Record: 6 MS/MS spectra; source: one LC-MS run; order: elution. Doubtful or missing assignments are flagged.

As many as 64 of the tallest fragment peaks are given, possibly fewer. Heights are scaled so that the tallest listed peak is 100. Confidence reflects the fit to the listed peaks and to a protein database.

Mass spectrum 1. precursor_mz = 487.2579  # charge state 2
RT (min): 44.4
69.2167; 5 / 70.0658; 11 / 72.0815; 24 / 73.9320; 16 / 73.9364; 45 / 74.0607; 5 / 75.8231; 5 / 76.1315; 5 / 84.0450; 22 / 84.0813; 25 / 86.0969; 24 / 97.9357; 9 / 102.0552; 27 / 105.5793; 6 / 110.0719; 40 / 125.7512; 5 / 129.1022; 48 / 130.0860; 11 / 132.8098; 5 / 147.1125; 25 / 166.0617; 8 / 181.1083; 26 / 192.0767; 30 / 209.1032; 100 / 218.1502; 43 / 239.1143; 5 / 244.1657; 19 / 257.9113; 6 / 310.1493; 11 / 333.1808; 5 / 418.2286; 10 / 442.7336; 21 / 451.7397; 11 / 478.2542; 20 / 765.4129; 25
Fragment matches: 72.08 = immonium V, 74.06 = immonium T, 84.05 = immonium E-H2O, 84.08 = immonium K-NH3, 102.06 = immonium E, 110.07 = immonium H, 129.10 = y(1)-H2O, 130.09 = y(1)-NH3, 147.11 = y(1), 181.11 = a(2), 209.10 = b(2), 218.15 = y(2), 239.11 = int(HT), 310.15 = b(3), 418.23 = y(4), 442.73 = y(8)-H2O++, 451.74 = y(8)++, 478.25 = p-H2O++, 765.41 = y(7)
Proposed peptide: AHTFVAEAK (confidence 95%)
Bond coverage: 6 of 8
Stretches of unproven order: F4-V5, A6-E7

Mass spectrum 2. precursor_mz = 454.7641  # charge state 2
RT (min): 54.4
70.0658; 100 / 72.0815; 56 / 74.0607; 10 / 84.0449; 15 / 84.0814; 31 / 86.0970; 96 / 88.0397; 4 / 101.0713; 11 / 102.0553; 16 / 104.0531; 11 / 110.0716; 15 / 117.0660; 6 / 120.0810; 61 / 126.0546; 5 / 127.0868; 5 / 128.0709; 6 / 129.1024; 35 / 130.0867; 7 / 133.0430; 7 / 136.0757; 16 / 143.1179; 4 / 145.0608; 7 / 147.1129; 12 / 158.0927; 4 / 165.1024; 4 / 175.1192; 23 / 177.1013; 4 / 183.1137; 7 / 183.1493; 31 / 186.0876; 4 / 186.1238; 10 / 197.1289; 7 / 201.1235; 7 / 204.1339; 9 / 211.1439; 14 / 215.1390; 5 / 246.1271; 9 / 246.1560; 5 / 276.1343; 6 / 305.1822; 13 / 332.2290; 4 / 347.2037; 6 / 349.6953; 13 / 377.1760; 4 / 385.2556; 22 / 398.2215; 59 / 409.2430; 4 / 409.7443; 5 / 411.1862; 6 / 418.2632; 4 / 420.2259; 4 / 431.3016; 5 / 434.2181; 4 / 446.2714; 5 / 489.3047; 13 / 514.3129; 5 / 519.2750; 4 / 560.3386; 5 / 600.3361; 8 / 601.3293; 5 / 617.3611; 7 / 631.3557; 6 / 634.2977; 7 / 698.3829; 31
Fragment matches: 70.07 = immonium P, 74.06 = immonium T, 86.10 = immonium L/I, 88.04 = immonium D, 158.09 = y(1)-NH3, 175.12 = y(1), 183.15 = a(2), 211.14 = b(2), 349.70 = y(6)++, 385.26 = y(3), 398.22 = y(7)++, 409.24 = b(4), 411.19 = int(PPTD), 601.33 = y(5), 698.38 = y(6)
Proposed peptide: LPPTDPIR (confidence 90%)
Bond coverage: 6 of 7
From protein: 14-3-3 domain-containing protein (NEMVEDRAFT_v1g184113, A7S0E0)
Stretches of unproven order: P6-I7
Looks chimeric with: SGFQAITGK, 2+, precursor 454.75. Ions: 145.06 = b(2), 147.11 = y(1), 204.13 = y(2), 305.18 = y(3), 418.26 = y(4), 489.30 = y(5), 617.36 = y(6)

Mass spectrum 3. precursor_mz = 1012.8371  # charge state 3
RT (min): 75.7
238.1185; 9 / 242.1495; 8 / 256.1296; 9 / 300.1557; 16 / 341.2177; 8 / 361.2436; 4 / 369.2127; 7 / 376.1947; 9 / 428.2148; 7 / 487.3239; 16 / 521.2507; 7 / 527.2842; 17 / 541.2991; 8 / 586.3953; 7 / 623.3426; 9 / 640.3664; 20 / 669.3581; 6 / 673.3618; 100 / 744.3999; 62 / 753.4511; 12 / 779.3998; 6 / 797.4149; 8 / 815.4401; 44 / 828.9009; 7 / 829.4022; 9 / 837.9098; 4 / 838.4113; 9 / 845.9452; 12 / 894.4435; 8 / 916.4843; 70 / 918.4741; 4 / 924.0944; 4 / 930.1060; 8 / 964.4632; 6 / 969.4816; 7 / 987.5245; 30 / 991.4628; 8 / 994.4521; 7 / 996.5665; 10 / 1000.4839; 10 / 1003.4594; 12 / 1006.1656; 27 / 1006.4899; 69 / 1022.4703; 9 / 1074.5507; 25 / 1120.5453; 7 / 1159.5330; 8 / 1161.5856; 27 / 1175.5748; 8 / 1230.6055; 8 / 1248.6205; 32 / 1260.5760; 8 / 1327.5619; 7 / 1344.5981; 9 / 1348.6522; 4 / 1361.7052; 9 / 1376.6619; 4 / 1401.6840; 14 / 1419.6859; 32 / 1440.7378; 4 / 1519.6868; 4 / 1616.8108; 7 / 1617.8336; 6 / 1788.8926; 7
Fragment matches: no ion series assigned
Proposed peptide: none found

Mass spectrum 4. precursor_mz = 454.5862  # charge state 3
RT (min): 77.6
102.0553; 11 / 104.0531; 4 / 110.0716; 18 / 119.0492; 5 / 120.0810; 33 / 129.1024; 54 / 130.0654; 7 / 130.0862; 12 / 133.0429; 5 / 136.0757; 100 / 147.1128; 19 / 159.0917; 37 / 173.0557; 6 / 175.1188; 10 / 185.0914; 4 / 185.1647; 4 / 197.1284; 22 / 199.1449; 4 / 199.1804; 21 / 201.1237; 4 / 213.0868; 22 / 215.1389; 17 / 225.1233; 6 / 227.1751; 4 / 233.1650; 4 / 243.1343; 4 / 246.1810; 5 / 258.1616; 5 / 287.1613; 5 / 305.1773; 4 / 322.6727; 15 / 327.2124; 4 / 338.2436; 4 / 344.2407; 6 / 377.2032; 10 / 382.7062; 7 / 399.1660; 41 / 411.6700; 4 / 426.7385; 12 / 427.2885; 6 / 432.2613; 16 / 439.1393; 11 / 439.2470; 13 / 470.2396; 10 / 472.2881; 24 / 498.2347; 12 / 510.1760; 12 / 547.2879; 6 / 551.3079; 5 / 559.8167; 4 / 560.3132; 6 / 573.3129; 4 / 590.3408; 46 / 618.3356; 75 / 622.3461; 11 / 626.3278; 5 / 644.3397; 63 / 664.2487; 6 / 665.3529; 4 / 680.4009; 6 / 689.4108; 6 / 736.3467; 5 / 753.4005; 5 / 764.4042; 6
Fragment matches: 129.10 = y(1)-H2O, 130.09 = y(1)-NH3, 136.08 = immonium Y, 147.11 = y(1), 159.09 = immonium W, 246.18 = y(2), 322.67 = y(5)++, 327.21 = b(3), 399.17 = int(PDW), 432.26 = y(3), 498.23 = int(VPDW), 547.29 = y(4), 590.34 = a(5), 618.34 = b(5), 626.33 = y(5)-H2O, 644.34 = y(5)
Proposed peptide: RIGQYVPDWVK with an M+1 precursor (confidence 90%)
Bond coverage: 7 of 10
Stretches of unproven order: R1-G3, Q4-Y5

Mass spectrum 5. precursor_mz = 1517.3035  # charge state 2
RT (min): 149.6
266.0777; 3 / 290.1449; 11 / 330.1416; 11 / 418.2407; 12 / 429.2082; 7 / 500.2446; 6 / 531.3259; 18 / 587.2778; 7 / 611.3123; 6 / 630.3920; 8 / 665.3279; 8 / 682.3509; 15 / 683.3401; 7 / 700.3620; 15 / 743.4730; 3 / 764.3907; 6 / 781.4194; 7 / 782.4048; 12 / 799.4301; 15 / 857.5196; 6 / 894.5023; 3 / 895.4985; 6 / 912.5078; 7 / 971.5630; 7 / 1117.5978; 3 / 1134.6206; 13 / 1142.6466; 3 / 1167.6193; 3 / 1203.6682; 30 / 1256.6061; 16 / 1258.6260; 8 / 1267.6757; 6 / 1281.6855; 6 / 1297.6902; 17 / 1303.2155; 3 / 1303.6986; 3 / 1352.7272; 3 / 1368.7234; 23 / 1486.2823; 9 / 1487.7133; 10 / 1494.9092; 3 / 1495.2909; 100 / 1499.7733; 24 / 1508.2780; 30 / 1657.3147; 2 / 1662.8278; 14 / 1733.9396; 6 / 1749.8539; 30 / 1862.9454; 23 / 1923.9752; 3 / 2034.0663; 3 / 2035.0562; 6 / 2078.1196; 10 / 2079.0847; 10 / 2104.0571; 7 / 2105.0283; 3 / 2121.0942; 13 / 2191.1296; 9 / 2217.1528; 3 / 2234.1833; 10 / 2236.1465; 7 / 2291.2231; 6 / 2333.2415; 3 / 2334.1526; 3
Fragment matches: no ion series assigned
Proposed peptide: unassigned

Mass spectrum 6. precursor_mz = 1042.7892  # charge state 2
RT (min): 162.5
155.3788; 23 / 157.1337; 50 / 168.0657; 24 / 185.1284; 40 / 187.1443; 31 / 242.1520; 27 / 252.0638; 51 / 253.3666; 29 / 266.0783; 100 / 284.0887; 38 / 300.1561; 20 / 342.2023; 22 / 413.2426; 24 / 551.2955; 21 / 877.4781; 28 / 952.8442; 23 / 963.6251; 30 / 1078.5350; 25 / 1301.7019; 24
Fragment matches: no ion series assigned
Proposed peptide: none found

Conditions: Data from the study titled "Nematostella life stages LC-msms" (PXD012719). The specimen is from Nematostella vectensis. The digestion used trypsin. The instrument in this experiment was Q Exactive; ions were fragmented by HCD.